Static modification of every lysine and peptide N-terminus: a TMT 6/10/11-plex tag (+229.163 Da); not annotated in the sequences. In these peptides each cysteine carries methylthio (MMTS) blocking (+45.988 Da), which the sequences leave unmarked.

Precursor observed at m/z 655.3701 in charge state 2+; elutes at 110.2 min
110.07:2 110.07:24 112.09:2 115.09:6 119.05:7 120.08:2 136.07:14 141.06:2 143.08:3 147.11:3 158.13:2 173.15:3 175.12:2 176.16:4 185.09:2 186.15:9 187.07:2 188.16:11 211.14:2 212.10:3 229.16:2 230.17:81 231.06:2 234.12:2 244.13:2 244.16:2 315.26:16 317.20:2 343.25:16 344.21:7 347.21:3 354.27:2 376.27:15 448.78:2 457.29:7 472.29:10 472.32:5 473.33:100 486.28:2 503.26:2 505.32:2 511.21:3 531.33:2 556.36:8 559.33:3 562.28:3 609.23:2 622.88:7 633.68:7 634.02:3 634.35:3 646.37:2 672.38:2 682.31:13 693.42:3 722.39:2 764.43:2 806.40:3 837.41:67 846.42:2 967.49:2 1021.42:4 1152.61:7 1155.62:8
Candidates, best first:
  IESYDPK (0.99)
PTMs: only the fixed ones
Formula: C54[13C]8H98N10[15N]2O18
Calculated monoisotopic mass: 1308.7331 Da
Precursor error: -5.7 ppm
Matched intensity: 61%
Backbone bonds with an ion: 6 of 6
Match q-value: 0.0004
Stretches of unproven order: none
Peaks accounted for: Y immonium (136.07); tag ion (230.17); a1 (315.26); b1 (343.25); y1 (376.27); b2 (472.29); y2 (473.33); a3 (531.33); b3 (559.33); precursor-H2O++ (646.37); b4 (722.39); b5 (837.41); y6 (967.49)

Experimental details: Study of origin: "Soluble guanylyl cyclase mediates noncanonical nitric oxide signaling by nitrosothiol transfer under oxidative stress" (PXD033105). The study covers Mus musculus and Rattus norvegicus. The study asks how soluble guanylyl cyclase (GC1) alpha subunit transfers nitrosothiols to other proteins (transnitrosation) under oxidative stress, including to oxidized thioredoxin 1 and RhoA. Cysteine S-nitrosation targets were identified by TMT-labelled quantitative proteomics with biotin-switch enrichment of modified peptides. Peptides were produced with trypsin as the protease. Note that the instrument was Q Exactive HF.